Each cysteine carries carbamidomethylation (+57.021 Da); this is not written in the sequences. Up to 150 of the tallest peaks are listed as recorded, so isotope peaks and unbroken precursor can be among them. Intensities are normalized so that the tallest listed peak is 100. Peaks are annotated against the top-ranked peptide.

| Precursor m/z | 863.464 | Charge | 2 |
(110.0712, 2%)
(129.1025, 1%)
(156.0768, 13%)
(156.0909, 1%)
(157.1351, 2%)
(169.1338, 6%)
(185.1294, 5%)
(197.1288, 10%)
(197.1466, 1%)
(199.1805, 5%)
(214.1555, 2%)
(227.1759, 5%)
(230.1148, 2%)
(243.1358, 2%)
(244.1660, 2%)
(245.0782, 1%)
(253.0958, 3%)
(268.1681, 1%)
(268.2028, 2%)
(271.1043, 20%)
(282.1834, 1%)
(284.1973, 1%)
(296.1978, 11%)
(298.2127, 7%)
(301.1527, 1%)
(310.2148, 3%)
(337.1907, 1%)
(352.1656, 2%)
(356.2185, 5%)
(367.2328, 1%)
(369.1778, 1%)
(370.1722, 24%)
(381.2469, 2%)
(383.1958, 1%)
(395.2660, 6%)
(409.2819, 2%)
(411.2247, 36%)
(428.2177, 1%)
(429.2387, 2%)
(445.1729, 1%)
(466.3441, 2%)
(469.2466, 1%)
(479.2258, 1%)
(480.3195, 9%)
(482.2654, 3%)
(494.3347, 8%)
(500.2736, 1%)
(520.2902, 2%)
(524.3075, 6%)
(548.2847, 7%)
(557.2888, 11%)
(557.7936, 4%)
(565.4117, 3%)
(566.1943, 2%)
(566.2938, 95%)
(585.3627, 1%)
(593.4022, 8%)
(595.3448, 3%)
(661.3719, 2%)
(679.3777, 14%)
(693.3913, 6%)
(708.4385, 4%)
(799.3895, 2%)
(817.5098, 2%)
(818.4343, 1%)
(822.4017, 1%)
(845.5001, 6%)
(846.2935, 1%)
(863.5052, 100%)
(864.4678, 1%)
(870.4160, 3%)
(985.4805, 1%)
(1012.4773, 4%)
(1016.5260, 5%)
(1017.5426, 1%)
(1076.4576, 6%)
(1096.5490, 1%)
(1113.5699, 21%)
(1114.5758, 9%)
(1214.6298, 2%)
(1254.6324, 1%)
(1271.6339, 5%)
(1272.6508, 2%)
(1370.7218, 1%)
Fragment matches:
244.1660: y2
1016.5260: y9
1113.5699: y10
557.2888: y10(2+)
1214.6298: y11
1271.6339: y12
227.1759: b2
356.2185: b3
129.1025: y1-H2O
1096.5490: y10-NH3
548.2847: y10-H2O(2+)
595.3448: b6-H2O
199.1805: a2
557.7936: y10(2+) 13C
1114.5758: y10 13C
Call: IIEVGTPPTGNQQFPK
Reliability: 90%
Modified residues: none; Molecular formula: C78H124N20O24; Calculated mass: 1724.9097 Da; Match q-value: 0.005; Stretches of unproven order: P8-F14, P15-K16

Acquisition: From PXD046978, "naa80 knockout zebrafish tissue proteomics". Organism: Danio rerio. Tissue lysis in NP-40 buffer, reduction/alkylation, protein aggregation capture on magnetic beads, trypsin/LysC digestion, C18 desalting; nanoLC 50 cm C18, 195 min gradient, Orbitrap Exploris 480 DDA Top15 HCD. Conditions of this sample: material: gut; genotype: wild type. Digestion protease: trypsin. Spectra were recorded on Orbitrap Exploris 480 using HCD fragmentation.